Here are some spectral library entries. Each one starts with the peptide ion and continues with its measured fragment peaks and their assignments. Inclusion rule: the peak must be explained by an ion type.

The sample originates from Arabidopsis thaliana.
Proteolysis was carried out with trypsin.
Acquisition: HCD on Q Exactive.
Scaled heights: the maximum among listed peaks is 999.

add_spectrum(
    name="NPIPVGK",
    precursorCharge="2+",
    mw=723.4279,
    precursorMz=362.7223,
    masses=[129.103, 130.087, 147.113, 184.109, 186.124, 187.108, 195.077, 200.632, 204.135, 212.104, 254.149, 303.204, 307.177, 308.161, 325.188, 382.246, 400.256, 513.339],
    heights=[671, 383, 523, 61, 181, 75, 159, 68, 920, 50, 138, 269, 57, 162, 85, 60, 999, 59],
    ion=["y(1)-H2O", "y(1)-NH3", "y(1)", "a(2)", "y(2)-H2O", "y(2)-NH3", "b(2)-NH3", "y(4) 2+", "y(2)", "b(2)", "int. PVG", "y(3)", "b(3)-H2O", "b(3)-NH3", "b(3)", "y(4)-H2O", "y(4)", "y(5)"]
)
Match probability: 98%

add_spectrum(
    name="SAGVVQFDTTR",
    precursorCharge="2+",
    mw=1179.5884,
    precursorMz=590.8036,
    masses=[101.071, 131.082, 159.077, 175.119, 216.098, 228.135, 287.172, 297.156, 315.168, 327.202, 377.217, 639.310, 750.344, 767.370, 866.440],
    heights=[506, 316, 305, 333, 614, 155, 415, 394, 385, 375, 278, 517, 170, 761, 999],
    ion=["imm. Q", "a(2)", "b(2)", "y(1)", "b(3)", "int. AGV", "a(4)", "b(4)-H2O", "b(4)", "int. VVQ", "y(3)", "y(5)", "y(6)-NH3", "y(6)", "y(7)"]
)
Match probability: 99%

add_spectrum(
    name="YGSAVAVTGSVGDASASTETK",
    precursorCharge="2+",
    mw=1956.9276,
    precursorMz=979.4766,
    masses=[129.103, 136.076, 147.113, 221.093, 248.161, 258.146, 290.115, 308.126, 315.168, 361.149, 379.161, 460.226, 521.271, 531.258, 549.267, 565.287, 636.322, 723.355, 794.391, 966.437, 1209.564, 1310.610],
    heights=[638, 999, 403, 312, 309, 346, 565, 417, 344, 524, 544, 175, 319, 369, 567, 575, 366, 322, 464, 702, 328, 425],
    ion=["y(1)-H2O", "imm. Y", "y(1)", "b(2)", "y(2)", "int. SAV", "b(3)-H2O", "b(3)", "int. GSAV", "b(4)-H2O", "b(4)", "b(5)-H2O", "a(6)", "b(6)-H2O", "b(6)", "y(5)", "y(6)", "y(7)", "y(8)", "y(10)", "y(13)", "y(14)"]
)
Match probability: 99%